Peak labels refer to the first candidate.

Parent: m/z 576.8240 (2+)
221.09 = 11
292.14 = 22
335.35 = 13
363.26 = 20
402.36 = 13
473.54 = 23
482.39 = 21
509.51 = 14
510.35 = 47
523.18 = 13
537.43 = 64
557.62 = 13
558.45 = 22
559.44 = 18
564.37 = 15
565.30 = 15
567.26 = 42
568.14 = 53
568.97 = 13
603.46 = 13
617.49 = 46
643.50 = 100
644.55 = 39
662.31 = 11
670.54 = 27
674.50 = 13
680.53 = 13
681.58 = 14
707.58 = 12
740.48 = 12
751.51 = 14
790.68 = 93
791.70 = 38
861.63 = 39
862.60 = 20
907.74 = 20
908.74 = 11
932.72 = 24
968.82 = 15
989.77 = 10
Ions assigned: {"643.50": "y7", "790.68": "y8", "568.14": "prec-18^2", "510.35": "b5", "567.26": "b6", "861.63": "y9", "644.55": "y7 isotope", "791.70": "y8 isotope", "932.72": "y10", "473.54": "y5", "292.14": "b3", "482.39": "a5", "907.74": "b10", "363.26": "b4", "862.60": "y9 isotope", "751.51": "b8", "680.53": "b7", "335.35": "a4", "402.36": "y4", "662.31": "b7-18", "221.09": "b2", "908.74": "b10 isotope", "989.77": "y11"}
Proposed peptides:
#1 YGAAFGLAGVVK (very strong)
Error: -0.4 ppm | Explained intensity: 68% | Bond coverage: 9 of 11 | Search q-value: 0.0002 | Measured neutral mass: 1151.633 Da

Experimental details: Origin (species): Selaginella moellendorffii. The enzyme used for digestion was trypsin. Instrument of acquisition: Orbitrap Fusion Lumos. Fragment tolerance: 0.5 m/z.